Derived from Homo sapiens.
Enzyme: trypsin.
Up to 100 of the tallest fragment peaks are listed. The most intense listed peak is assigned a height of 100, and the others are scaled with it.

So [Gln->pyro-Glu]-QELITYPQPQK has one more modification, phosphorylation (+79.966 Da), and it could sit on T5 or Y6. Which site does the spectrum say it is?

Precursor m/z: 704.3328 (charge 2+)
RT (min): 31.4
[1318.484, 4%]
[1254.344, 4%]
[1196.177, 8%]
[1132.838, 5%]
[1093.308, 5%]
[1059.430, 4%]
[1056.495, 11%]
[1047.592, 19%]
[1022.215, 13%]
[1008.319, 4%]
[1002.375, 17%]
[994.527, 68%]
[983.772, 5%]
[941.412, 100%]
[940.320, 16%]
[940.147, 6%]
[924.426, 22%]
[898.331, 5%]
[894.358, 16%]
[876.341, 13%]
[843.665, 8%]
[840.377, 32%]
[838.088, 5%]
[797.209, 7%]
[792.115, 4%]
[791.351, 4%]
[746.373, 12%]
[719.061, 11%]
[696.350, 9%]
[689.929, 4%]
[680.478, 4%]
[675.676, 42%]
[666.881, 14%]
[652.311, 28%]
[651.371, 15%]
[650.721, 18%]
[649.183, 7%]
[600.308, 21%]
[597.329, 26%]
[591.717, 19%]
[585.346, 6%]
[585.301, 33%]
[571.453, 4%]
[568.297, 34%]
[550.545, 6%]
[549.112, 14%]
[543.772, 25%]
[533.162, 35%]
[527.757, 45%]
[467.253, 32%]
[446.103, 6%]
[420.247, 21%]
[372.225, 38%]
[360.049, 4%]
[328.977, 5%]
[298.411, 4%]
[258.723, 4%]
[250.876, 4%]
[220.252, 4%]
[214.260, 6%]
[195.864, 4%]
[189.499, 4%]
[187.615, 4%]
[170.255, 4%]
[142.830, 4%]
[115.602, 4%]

What is seen for b(5) at 568.297 and y(6) at 840.377 fits Y6 and does not fit T5. [Gln->pyro-Glu]-QELITY[Phospho]PQPQK, modified at Y6.

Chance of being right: 98%
Peak labels: 372.225 -> y(3), 467.253 -> b(4), 527.757 -> y(8)++, 568.297 -> b(5), 597.329 -> y(5), 840.377 -> y(6), 941.412 -> y(7)